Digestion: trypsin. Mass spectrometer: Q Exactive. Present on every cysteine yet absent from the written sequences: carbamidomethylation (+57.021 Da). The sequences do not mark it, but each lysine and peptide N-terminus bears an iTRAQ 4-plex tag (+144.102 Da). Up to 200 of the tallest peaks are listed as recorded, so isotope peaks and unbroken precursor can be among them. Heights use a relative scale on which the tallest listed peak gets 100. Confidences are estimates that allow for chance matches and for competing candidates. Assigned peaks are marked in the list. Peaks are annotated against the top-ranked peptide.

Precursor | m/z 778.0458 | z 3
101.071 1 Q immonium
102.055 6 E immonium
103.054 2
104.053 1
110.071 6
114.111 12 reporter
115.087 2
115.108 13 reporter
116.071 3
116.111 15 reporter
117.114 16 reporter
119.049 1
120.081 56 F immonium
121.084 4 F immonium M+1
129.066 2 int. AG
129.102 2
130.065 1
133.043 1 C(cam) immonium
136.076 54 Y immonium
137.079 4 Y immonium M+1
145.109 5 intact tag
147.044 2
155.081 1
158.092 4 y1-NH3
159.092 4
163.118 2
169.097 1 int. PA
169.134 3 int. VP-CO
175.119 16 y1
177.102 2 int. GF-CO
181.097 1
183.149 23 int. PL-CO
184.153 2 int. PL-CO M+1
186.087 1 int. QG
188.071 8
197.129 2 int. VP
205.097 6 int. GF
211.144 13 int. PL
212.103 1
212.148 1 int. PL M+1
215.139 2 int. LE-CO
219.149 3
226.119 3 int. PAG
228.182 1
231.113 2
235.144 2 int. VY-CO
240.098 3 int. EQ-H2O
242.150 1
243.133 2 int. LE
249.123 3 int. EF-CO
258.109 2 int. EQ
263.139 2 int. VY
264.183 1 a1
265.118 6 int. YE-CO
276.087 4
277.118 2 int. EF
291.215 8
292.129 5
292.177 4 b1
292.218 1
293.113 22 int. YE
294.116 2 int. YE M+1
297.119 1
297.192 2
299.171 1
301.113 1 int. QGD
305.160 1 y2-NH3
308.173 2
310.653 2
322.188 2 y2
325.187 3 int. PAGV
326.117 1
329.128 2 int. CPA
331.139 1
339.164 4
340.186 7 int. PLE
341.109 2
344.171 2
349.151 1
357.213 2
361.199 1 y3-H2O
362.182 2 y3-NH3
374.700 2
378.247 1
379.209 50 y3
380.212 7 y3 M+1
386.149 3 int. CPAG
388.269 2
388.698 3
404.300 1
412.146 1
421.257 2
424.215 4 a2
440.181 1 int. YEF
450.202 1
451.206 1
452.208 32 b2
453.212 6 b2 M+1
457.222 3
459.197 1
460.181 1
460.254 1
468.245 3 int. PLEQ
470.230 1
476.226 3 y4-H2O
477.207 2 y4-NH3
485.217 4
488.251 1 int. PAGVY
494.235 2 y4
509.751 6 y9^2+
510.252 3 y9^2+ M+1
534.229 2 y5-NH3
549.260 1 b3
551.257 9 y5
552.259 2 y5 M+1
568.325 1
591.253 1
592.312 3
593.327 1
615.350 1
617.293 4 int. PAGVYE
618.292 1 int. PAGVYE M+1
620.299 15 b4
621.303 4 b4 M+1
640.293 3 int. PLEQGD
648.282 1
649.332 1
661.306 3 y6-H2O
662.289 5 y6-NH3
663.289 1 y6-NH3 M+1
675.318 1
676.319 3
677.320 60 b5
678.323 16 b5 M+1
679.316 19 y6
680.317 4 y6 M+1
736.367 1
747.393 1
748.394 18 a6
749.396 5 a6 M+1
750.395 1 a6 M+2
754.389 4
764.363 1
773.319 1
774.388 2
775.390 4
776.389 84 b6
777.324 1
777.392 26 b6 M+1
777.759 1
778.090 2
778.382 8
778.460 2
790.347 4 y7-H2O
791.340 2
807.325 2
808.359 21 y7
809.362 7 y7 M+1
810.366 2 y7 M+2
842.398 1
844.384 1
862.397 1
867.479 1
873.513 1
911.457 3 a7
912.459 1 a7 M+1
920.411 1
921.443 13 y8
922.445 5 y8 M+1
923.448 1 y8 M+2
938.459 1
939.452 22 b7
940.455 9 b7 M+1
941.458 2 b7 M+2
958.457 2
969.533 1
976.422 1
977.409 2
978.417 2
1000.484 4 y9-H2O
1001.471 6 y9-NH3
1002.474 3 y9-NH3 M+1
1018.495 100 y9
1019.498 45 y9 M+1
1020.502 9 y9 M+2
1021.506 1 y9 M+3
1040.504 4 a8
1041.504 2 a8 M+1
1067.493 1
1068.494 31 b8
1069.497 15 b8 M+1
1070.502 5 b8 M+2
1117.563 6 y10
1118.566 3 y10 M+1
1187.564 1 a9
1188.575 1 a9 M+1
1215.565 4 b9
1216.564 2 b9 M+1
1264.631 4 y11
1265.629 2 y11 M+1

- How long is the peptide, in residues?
  Number of residues: 19.

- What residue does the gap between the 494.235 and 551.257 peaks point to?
  The residue matching the gap of 57.022 is glycine (G), residue mass 57.021.

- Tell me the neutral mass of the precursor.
  2331.116 Da. Working: subtract the proton mass 1.00728 from the m/z, then multiply by 3.

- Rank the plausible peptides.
  FCPAGVYEFVPLEQGDGFR
Match probability: 0.99

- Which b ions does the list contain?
  b1, b2, b3, b4, b5, b6, b7, b8 and b9.

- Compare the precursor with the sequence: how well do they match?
  The deviation from the calculated m/z of 778.0445 is +1.7 ppm.

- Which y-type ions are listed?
  y1, y2, y3, y4, y5, y6, y7, y8, y9, y10 and y11.

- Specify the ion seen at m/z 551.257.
  m/z 551.257 corresponds to y5, i.e. the last 5 residues (GDGFR), charge 1+.